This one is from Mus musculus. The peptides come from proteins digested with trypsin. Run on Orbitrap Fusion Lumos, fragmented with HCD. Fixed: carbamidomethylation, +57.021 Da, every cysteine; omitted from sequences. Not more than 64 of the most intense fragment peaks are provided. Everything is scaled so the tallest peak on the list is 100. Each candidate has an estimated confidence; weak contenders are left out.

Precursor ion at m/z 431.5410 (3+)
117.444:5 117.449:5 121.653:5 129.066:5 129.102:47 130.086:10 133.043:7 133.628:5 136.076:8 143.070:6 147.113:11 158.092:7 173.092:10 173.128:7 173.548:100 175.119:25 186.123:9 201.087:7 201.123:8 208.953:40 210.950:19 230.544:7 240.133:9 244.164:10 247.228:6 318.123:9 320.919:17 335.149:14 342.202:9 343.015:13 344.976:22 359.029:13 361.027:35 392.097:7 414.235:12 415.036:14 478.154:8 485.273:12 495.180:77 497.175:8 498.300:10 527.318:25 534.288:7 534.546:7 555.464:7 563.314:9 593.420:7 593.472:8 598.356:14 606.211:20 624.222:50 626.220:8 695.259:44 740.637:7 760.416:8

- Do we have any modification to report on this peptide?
  None.

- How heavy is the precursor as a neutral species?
  1291.601 Da, the result of (m/z minus 1.00728) times 3.

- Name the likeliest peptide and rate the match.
  #1 GKVELAAECCR [high, 99%]

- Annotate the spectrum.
  175.119 y1 +R | 335.149 y2 +C | 495.180 y3 +C | 624.222 y4 +E | 695.259 y5 +A | 186.123 b2 +GK | 414.235 b4 +VE | 527.318 b5 +L | 598.356 b6 +A | 158.092 y1-NH3 | 318.123 y2-NH3 | 478.154 y3-NH3 | 606.211 y4-H2O | 342.202 internal VEL | 133.043 imm(C(cam))

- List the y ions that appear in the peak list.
  y1, y2, y3, y4 and y5.

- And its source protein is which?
  Rho guanine nucleotide exchange factor 1 (Arhgef1, Q61210), residues 585 to 595.